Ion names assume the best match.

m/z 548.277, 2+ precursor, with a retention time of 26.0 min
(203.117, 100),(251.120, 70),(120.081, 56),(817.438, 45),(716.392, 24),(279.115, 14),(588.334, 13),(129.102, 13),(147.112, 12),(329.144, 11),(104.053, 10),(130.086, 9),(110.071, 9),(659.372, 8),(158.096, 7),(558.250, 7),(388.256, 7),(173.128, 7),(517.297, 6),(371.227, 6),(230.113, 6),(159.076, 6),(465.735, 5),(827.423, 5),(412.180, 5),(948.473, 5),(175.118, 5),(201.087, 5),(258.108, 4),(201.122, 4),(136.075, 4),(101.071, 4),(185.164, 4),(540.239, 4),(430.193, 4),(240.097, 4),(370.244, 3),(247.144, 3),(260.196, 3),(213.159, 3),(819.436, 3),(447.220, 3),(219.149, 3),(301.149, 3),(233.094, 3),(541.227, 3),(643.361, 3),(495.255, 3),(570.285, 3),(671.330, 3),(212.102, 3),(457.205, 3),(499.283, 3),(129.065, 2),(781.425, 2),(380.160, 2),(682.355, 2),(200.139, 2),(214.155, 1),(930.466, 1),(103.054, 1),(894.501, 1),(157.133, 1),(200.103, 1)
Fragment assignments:
  101.071 imm Q
  104.053 imm M
  120.081 imm F
  129.065 GA internal
  129.102 y1-H2O+
  130.086 y1-NH3+
  147.112 y1+
  159.076 TG internal
  200.103 GAA internal
  201.087 AE internal
  212.102 TGA-H2O internal
  230.113 TGA internal
  233.094 MT internal
  240.097 EQ-H2O internal
  251.120 a2+
  258.108 EQ internal
  260.196 y2+
  279.115 b2+
  301.149 TGAA internal
  329.144 AEQ internal
  370.244 y3-H2O+
  371.227 y3-NH3+
  380.160 b3+
  388.256 y3+
  465.735 y9-H2O++
  499.283 y4-H2O+
  517.297 y4+
  588.334 y5+
  659.372 y6+
  716.392 y7+
  817.438 y8+
  930.466 y9-H2O+
  948.473 y9+
Leading candidate: FMTGAAEQIK
Certainty: very high
Mods: none; Monoisotopic mass: 1094.5430 Da; Explained intensity: 64%; Measured neutral mass: 1094.539 Da; Order not shown by the fragments: none

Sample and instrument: The material is from Homo sapiens. Experimental condition: run type: fraction series; strain: HCCLM3; material: cells; health: hepatocellular carcinoma; method: Q Exactive, data-dependent LC-MS/MS. The spectra were recorded with HCD fragmentation.